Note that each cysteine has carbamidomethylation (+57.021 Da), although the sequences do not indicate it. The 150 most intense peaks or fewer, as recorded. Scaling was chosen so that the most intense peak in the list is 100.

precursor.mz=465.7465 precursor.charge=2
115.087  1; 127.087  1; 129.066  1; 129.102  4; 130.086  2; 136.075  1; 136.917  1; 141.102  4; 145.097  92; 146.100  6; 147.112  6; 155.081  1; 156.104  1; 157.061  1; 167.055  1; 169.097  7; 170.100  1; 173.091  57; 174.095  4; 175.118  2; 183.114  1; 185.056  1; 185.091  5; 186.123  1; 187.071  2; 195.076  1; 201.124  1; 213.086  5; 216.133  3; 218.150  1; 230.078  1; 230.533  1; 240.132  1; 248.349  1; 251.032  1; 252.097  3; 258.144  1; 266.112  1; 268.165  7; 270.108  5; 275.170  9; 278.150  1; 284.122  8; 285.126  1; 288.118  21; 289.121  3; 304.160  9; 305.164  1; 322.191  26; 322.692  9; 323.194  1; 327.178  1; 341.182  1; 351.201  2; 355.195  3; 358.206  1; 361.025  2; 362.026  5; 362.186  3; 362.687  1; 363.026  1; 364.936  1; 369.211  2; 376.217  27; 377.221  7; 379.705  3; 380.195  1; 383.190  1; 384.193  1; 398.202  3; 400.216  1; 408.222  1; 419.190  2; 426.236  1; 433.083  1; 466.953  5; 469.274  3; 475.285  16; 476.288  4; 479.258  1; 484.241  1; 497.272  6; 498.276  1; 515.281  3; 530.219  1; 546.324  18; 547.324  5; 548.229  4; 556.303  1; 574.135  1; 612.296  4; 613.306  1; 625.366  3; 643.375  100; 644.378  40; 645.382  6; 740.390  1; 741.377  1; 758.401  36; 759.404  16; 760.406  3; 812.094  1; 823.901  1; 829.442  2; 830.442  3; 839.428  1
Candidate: TADPAVTGAK
P(correct): 99%
Modifications: none
Formula: C39H67N11O15
Theoretical neutral mass: 929.4818 Da
Mass error: -3.6 ppm
Explained intensity: 87%
Bond coverage: 9 of 9
Source protein: Ras-related protein Rab-3A (RAB3A, P20336)
Protein positions: 193-202
Taxon: Homo sapiens
Precursor neutral mass: 929.478 Da
Peaks accounted for:
129.07	int GA
129.10	y1-H2O
130.09	y1-NH3
141.10	int PA-CO
145.10	a2
146.10	a2 M+1
147.11	y1
155.08	b2-H2O
169.10	int PA
170.10	int PA M+1
173.09	b2
174.10	b2 M+1
185.09	int DP-CO
187.07	int AD
201.12	y2-NH3
213.09	int DP
218.15	y2
258.14	y3-NH3
268.17	int PAV
270.11	b3-H2O
275.17	y3
284.12	int ADP
285.13	int ADP M+1
288.12	b3
289.12	b3 M+1
322.19	y7^2
322.69	y7^2 M+1
323.19	y7^2 M+2
358.21	y4-H2O
369.21	int PAVT
376.22	y4
377.22	y4 M+1
379.71	y8^2
383.19	int DPAV
426.24	int PAVTG
475.29	y5
476.29	y5 M+1
497.27	int PAVTGA
498.28	int PAVTGA M+1
546.32	y6
547.32	y6 M+1
625.37	y7-H2O
643.38	y7
644.38	y7 M+1
645.38	y7 M+2
740.39	y8-H2O
741.38	y8-NH3
758.40	y8
759.40	y8 M+1
760.41	y8 M+2
829.44	y9

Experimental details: The material is from Homo sapiens. MS/MS fragmentation: HCD.